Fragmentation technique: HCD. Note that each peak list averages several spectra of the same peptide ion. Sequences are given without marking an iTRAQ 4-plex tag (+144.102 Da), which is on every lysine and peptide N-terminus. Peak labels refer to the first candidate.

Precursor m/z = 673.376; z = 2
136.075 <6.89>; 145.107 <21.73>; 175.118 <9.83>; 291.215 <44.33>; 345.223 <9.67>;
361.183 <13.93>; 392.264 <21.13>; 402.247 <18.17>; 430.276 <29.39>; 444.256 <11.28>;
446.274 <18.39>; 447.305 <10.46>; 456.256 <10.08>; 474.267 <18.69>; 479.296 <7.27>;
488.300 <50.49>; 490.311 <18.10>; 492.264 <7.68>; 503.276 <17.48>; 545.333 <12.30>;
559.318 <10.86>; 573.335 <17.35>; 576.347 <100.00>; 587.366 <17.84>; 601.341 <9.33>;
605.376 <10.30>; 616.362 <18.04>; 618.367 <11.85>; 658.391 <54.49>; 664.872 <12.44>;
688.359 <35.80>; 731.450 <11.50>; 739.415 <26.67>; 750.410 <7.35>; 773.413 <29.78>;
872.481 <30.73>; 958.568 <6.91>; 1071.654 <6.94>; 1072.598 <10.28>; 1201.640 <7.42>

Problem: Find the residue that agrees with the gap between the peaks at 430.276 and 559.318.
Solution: The step is 129.042; glutamate (E) has residue mass 129.043 and matches it.

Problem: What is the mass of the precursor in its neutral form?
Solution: 1344.737 Da, the result of (m/z minus 1.00728) times 2.

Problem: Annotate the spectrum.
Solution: y1 +R 175.118, y4 +GVV 430.276, y5 +E 559.318, y6 +V 658.391, y7 +D 773.413, y8 +V 872.481, b2 +ES 361.183, b3 +I 474.267, b4 +V 573.335, b5 +D 688.359, b3-H2O 456.256, a3 446.274, a4 545.333, intact tag 145.107

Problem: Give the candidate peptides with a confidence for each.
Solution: ESIVDVEGVVR
P(correct): 99%

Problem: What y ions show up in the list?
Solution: y1, y4, y5, y6, y7 and y8.